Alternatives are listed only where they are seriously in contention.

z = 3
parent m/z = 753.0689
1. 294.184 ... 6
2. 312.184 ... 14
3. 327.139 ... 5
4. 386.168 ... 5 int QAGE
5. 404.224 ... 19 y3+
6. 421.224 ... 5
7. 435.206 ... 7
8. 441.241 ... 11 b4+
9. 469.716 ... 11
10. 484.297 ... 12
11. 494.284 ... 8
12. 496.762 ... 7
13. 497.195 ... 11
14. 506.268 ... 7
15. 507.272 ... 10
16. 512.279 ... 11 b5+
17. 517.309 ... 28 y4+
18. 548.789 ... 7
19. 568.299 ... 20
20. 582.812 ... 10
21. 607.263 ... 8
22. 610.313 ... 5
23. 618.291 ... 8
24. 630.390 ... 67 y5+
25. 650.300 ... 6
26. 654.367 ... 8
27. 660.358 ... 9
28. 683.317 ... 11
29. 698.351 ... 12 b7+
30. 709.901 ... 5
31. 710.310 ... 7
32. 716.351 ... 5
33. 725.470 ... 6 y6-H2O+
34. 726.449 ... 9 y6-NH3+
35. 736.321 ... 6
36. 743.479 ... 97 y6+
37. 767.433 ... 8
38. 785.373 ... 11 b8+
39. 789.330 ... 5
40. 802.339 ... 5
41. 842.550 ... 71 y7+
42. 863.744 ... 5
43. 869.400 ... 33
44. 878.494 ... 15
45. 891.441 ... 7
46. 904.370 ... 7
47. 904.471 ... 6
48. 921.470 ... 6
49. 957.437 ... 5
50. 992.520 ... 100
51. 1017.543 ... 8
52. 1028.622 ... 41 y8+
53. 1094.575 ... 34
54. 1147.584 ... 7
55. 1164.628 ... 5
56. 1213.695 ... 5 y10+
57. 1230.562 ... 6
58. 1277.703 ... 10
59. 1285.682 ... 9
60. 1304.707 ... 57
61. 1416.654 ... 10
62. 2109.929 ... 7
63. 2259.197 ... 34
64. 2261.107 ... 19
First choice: ALQQAGESSTAGQWVLLLTQR
Assignment confidence: confident
Modifications: none
Calculated monoisotopic mass: 2256.1862 Da
Explained intensity: 39%
From protein: Annexin A9 (Anxa9, Q9JHQ0)
Protein positions: 205-225
Protein's organism: Mus musculus
Order not fixed by the main ion series: A1-Q4, G6-E7, S9-A11, G12-Q13, T19-R21

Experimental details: Derived from Mus musculus. Sample details: material: sperm from caudal epididymis; time: 8 weeks old; multiplexed genotypes: Tmem232 knockout and wild type. For digestion, trypsin was used. Spectrometer: timsTOF Pro. Fragment peaks have been charge-reduced to 1+ wherever their charge could be determined.